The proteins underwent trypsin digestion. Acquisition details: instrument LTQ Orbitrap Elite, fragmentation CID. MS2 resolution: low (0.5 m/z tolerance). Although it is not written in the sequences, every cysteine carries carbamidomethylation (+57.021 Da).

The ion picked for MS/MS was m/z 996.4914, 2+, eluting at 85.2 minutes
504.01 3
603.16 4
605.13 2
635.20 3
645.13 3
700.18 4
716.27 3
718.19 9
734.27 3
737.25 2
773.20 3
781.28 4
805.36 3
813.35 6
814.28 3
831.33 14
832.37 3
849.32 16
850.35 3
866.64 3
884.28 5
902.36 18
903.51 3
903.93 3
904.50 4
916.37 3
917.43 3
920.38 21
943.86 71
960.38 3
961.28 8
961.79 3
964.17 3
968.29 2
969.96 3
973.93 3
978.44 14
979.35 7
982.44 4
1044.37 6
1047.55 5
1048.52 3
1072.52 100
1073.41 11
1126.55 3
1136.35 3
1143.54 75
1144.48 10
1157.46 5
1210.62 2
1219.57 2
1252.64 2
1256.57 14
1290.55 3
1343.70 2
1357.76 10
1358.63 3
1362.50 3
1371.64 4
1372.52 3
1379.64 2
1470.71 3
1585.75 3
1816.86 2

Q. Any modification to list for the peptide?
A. No modification to report.

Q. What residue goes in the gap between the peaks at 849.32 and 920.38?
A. The peaks are 71.06 apart, matching alanine (A) with residue mass 71.04.

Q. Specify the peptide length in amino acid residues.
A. 19 residues long.

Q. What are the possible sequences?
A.
* DAGYDLTIAPAMAQDQLAK, probability 99%

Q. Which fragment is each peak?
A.
mz,ion
635.20,b6
718.19,b7-H2O
831.33,b8-H2O
849.32,b8
850.35,b8 M+1
902.36,b9-H2O
904.50,y8
920.38,b9
1072.52,y10
1073.41,y10 M+1
1126.55,y11-NH3
1143.54,y11
1144.48,y11 M+1
1219.57,b12
1256.57,y12
1290.55,b13
1357.76,y13
1358.63,y13 M+1
1470.71,y14
1585.75,y15